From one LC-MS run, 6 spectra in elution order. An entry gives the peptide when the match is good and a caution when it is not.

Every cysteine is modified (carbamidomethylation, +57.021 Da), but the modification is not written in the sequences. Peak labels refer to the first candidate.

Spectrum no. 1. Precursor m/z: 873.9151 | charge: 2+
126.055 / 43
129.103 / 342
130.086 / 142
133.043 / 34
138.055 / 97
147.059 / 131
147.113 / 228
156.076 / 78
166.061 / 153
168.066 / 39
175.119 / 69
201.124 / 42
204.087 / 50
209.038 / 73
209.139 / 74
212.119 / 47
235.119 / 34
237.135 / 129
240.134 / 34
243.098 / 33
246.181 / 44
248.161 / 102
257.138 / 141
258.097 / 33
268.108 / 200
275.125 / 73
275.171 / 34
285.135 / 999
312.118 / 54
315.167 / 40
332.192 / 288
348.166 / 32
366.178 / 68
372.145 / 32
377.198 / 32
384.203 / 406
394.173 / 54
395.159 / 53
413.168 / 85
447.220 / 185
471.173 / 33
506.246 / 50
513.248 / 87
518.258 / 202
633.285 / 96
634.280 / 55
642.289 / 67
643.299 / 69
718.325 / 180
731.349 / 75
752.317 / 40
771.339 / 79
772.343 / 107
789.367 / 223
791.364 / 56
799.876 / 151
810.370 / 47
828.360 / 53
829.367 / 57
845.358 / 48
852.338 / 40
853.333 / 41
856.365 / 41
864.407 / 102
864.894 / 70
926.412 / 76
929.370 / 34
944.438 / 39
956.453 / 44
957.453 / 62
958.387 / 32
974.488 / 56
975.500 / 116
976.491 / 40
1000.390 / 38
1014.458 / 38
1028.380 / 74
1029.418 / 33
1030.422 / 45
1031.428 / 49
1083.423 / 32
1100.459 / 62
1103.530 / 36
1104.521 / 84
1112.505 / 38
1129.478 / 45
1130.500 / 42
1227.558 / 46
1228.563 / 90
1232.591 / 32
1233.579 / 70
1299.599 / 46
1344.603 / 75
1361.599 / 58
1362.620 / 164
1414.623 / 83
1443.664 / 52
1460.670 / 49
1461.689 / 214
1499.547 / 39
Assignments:
mz,ion
147.11,y1 +K
275.17,y2 +Q
332.19,y3 +G
447.22,y4 +N(deam)
518.26,y5 +A
633.29,y6 +D
789.37,y8 +GV
974.49,y10 +GK
1103.53,y11 +E
1232.59,y12 +E
1361.60,y13 +E
1460.67,y14 +V
285.14,b2 +FH
384.20,b3 +V
513.25,b4 +E
642.29,b5 +E
771.34,b6 +E
828.36,b7 +G
956.45,b8 +K
1227.56,b11 +GVD
129.10,y1-H2O
130.09,y1-NH3
315.17,y3-NH3
772.34,y8-NH3
957.45,y10-NH3
1344.60,y13-NH3
1443.66,y14-NH3
257.14,a2
864.41,precursor-NH3²⁺
209.14,int. HV-CO
237.14,int. HV
348.17,int. HVE-H2O
366.18,int. HVE
643.30,b5+i
829.37,b7+i
975.50,y10+i
1228.56,b11+i
Top candidate: FHVEEEGKGVDAN(deam)GQK isolated at M+2
Estimated confidence: 0.90
Share of listed intensity explained: 55%
Protein: Phosphoglycerate kinase (M513_03055, A0A085MFD5)

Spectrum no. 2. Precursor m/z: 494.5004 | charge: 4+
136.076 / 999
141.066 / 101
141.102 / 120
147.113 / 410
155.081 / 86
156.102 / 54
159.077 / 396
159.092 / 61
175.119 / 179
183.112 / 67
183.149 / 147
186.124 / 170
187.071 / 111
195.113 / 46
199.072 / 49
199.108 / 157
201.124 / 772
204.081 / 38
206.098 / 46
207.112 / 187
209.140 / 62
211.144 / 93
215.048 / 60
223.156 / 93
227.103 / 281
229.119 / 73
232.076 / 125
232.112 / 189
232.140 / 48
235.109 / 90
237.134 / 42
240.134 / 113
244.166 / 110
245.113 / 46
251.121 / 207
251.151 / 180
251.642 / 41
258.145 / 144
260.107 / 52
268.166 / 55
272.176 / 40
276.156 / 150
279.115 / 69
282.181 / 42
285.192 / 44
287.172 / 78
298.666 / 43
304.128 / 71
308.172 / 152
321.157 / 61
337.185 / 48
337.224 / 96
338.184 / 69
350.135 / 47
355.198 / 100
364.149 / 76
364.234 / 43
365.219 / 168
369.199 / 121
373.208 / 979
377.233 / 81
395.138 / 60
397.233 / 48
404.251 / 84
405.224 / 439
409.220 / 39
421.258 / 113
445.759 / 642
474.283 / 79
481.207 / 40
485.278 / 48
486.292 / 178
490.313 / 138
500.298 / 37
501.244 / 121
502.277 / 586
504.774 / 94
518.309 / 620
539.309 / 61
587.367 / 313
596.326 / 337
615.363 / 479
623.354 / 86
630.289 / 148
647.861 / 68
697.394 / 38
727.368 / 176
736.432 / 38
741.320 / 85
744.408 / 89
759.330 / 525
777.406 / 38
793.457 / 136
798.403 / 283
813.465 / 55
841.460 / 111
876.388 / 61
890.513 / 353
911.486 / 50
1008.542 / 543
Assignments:
mz,ion
175.12,y1 +R
232.14,y2 +G
369.20,y3 +H
539.31,y5 +GI
596.33,y6 +G
298.67,y6²⁺
727.37,y7 +M
798.40,y8 +A
911.49,y9 +I
1008.54,y10 +P
504.77,y10²⁺
647.86,y13²⁺ +TGK
697.39,y14²⁺ +V
777.41,y15²⁺ +C
187.07,b2 +DA
350.14,b3 +Y
159.08,a2
240.13,int. VTG-H2O
258.15,int. VTG
260.11,int. AMG
282.18,int. PIA
287.17,int. TGK
308.17,int. GIH
395.14,int. YAC
136.08,Imm-Y
Top candidate: DAYACVTGKPIAMGGIHGR isolated at M+1
Estimated confidence: 0.99
Share of listed intensity explained: 26%
Protein: Glutamate dehydrogenase (M514_20725, A0A085NCA9)

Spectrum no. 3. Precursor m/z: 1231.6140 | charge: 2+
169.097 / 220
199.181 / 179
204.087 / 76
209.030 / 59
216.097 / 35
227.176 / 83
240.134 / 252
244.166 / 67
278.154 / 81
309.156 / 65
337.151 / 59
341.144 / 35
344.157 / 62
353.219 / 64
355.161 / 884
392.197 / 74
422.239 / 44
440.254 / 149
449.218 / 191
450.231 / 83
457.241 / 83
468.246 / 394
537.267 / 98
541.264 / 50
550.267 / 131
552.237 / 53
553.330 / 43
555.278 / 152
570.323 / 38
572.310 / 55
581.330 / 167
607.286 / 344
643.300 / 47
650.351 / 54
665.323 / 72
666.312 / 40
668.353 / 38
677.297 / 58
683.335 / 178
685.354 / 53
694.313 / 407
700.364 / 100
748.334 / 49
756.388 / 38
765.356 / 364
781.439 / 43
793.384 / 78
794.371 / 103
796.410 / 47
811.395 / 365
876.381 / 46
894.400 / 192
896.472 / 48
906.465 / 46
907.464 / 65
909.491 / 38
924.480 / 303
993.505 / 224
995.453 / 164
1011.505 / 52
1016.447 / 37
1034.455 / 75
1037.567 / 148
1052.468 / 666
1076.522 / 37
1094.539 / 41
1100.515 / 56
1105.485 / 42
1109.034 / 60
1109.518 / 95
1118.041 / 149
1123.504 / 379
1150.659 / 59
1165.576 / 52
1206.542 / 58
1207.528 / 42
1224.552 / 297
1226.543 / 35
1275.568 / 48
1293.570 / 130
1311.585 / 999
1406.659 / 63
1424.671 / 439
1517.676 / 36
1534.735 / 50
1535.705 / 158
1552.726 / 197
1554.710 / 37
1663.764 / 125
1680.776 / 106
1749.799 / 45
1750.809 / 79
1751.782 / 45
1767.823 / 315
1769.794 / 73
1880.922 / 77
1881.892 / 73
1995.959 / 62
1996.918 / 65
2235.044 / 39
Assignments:
mz,ion
278.15,y2 +MK
392.20,y3 +N
449.22,y4 +G
550.27,y5 +T
607.29,y6 +G
694.31,y7 +S
765.36,y8 +A
894.40,y9 +E
995.45,y10 +T
1052.47,y11 +G
1123.50,y12 +A
1224.55,y13 +T
1311.59,y14 +S
1424.67,y15 +I
1552.73,y16 +Q
1680.78,y17 +Q
1767.82,y18 +S
1880.92,y19 +L
2235.04,y23
1118.04,y23²⁺
227.18,b2 +II
581.33,b6
781.44,b8 +LS
1037.57,b10 +QQ
1150.66,b11 +I
677.30,y7-NH3
748.33,y8-NH3
876.38,y9-H2O
1034.46,y11-H2O
1105.49,y12-H2O
1206.54,y13-H2O
1207.53,y13-NH3
1293.57,y14-H2O
1406.66,y15-H2O
1534.74,y16-H2O
1535.71,y16-NH3
1663.76,y17-NH3
1749.80,y18-H2O
1750.81,y18-NH3
1109.03,y23-H2O²⁺
1109.52,y23-NH3²⁺
1165.58,y24-H2O²⁺
199.18,a2
169.10,int. PA
216.10,int. SQ
240.13,int. PAA
344.16,int. SQQ
353.22,int. IPAA
355.16,int. PAAD
457.24,int. LSQQ
468.25,int. PAADL
555.28,int. PAADLS
Top candidate: IIPAADLSQQISTAGTEASGTGNMK isolated at M+1
Estimated confidence: 0.99
Share of listed intensity explained: 73%

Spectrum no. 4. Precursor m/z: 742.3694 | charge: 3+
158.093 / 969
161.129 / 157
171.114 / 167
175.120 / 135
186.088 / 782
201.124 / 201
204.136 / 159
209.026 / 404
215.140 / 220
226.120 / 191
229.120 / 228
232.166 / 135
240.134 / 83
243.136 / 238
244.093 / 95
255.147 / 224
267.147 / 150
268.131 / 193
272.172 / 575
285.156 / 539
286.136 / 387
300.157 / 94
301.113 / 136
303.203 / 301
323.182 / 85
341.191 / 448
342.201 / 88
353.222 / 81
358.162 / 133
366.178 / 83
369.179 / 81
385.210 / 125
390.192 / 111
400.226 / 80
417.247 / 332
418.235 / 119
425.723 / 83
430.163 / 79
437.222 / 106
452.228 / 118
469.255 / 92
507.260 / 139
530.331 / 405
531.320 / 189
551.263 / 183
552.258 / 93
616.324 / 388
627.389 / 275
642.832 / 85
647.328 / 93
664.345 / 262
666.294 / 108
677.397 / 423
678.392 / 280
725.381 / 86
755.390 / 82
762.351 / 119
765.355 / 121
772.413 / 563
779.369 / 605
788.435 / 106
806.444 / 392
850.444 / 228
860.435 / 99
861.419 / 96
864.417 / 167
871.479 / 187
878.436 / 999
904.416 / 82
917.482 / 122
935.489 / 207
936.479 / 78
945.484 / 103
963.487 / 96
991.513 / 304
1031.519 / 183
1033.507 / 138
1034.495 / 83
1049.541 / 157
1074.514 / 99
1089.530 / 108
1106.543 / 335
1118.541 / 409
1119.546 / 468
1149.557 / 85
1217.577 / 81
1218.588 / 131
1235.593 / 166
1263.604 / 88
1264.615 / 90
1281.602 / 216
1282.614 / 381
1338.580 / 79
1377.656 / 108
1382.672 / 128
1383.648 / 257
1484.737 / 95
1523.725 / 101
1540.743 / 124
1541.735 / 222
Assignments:
mz,ion
204.14,y2 +GK
341.19,y3 +H
469.26,y4 +Q
616.32,y5 +F
772.41,y7 +GV
871.48,y8 +V
1031.52,y9 +C
1118.54,y10 +S
1281.60,y11 +Y
1382.67,y12 +T
1540.74,y14 +GT
186.09,b2 +NA
285.16,b3 +V
323.18,y3-H2O
452.23,y4-NH3
755.39,y7-NH3
551.26,y10-NH3²⁺
1263.60,y11-H2O
762.35,y14-NH3²⁺
267.15,b3-H2O
268.13,b3-NH3
158.09,a2
342.20,int. IDL
385.21,int. VGID
1119.55,y10+i
1264.62,y11-H2O+i
1282.61,y11+i
1541.74,y14+i
Top candidate: NAVGIDLGTTYSCVGVFQHGK isolated at M+2
Estimated confidence: 0.99
Share of listed intensity explained: 36%
Protein: Chaperone protein DnaK (M513_02876, A0A085MFV2)

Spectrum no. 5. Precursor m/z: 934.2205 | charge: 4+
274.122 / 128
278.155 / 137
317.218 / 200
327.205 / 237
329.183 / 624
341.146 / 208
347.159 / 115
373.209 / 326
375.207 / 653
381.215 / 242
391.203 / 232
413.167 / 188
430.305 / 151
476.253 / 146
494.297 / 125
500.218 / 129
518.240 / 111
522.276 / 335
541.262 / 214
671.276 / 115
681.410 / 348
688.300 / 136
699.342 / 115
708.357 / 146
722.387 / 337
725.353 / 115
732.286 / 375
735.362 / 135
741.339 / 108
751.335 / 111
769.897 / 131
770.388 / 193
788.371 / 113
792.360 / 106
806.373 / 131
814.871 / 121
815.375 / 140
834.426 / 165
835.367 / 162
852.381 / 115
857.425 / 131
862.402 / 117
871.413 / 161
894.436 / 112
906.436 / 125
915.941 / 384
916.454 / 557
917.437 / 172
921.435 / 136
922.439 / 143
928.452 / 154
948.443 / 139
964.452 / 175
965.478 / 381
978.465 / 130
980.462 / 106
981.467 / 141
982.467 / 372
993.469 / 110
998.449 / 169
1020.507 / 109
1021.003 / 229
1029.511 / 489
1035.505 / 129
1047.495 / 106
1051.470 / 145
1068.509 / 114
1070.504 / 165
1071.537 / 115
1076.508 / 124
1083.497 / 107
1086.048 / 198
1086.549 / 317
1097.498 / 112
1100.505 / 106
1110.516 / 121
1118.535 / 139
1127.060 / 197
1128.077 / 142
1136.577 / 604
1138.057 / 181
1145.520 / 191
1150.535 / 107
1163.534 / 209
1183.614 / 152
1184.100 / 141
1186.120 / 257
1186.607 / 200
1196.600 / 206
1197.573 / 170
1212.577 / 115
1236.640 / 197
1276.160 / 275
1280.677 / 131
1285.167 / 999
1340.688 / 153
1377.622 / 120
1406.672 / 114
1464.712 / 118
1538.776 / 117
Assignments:
mz,ion
317.22,y3 +LGK
430.31,y4 +L
681.41,y6 +NH
1196.60,y11
1538.78,y14 +GER
769.90,y14²⁺
834.43,y15²⁺ +E
915.94,y16²⁺ +Y
965.48,y17²⁺ +V
1029.51,y18²⁺ +Q
1086.05,y19²⁺ +I
1136.58,y20²⁺ +T
1186.12,y21²⁺ +V
1236.64,y22²⁺ +T
1285.17,y23²⁺ +P
329.18,b3 +SQI
476.25,b4 +F
735.36,b7 +STA
921.44,b9 +AD
1163.53,b11 +NQ
1464.71,y13-NH3
1020.51,y18-H2O²⁺
1021.00,y18-NH3²⁺
1128.08,y20-NH3²⁺
1276.16,y23-H2O²⁺
1340.69,y24-NH3²⁺
1145.52,b11-H2O
922.44,b9+i
1086.55,y19²⁺+i
Top candidate: SQIFSTAADNQPTVTIQVYEGERPMTADNHLLGK isolated at M+2
Estimated confidence: 0.99
Share of listed intensity explained: 39%

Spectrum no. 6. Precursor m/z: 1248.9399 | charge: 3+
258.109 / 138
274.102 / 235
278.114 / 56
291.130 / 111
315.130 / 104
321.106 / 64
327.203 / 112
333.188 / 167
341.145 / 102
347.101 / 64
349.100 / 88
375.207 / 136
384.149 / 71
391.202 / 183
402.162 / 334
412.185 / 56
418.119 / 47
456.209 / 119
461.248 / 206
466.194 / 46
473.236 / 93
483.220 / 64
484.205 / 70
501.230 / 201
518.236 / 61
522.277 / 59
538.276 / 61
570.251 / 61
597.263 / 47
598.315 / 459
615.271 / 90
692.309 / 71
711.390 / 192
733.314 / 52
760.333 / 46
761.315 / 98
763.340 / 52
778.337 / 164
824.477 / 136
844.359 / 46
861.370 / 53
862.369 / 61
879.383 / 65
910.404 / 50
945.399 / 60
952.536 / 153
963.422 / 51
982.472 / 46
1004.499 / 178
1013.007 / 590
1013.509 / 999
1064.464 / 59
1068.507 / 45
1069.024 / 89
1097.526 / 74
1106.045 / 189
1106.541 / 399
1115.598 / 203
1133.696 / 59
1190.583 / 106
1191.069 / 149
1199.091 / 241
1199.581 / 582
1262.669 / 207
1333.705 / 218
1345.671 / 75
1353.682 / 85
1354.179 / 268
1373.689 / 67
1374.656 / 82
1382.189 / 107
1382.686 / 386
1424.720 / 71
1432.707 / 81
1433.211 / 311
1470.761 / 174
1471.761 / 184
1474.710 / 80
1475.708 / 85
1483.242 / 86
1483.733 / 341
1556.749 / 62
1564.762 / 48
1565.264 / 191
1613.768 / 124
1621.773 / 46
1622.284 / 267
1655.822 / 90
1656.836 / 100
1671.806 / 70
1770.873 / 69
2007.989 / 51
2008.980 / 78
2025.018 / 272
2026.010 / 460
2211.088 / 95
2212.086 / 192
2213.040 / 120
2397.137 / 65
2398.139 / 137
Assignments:
mz,ion
333.19,y3 +GTR
461.25,y4 +Q
598.32,y5 +H
711.39,y6 +I
824.48,y7 +L
952.54,y8 +Q
1115.60,y9 +Y
1262.67,y10 +F
1333.71,y11 +A
1470.76,y12 +H
1770.87,y15 +N(deam)GQ
2026.01,y18 +PGT
1013.51,y18²⁺
1106.54,y20²⁺ +GE
2398.14,y21 +W
1199.58,y21²⁺
1354.18,y24²⁺ +PIV
1382.69,y25²⁺ +G
1433.21,y26²⁺ +T
1483.73,y27²⁺ +T
1565.26,y28²⁺ +Y
1622.28,y29²⁺ +N
1671.81,y30²⁺ +V
274.10,b3 +SGE
402.16,b4 +Q
501.23,b5 +V
615.27,b6 +N
778.34,b7 +Y
879.38,b8 +T
2007.99,y18-H2O
2008.98,y18-NH3
1004.50,y18-H2O²⁺
1069.02,y19-H2O²⁺
1097.53,y20-H2O²⁺
1191.07,y21-NH3²⁺
1345.67,y24-NH3²⁺
1373.69,y25-H2O²⁺
1556.75,y28-NH3²⁺
1613.77,y29-NH3²⁺
384.15,b4-H2O
483.22,b5-H2O
484.21,b5-NH3
597.26,b6-H2O
760.33,b7-H2O
761.32,b7-NH3
861.37,b8-H2O
862.37,b8-NH3
1564.76,b29-H2O²⁺
473.24,a5
258.11,int. EQ
278.11,int. NY
315.13,int. GEQ
341.15,int. GEPG
1471.76,y12+i
Top candidate: SGEQVNYTTGPIVWGEPGTN(deam)GQHAFYQLIHQGTR isolated at M+1
Estimated confidence: 0.75
Lower-ranked matches: SGEQVNYTTGPIVWGEPGTNGQ(deam)HAFYQLIHQGTR isolated at M+1 - 0.10
Protein: Glucose-6-phosphate isomerase (M513_06373, A0A085M671)

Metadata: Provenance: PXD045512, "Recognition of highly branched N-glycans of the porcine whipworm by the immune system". The sample was taken from Trichuris suis. The digesting enzyme was trypsin. Mass spectrometer used: Q Exactive.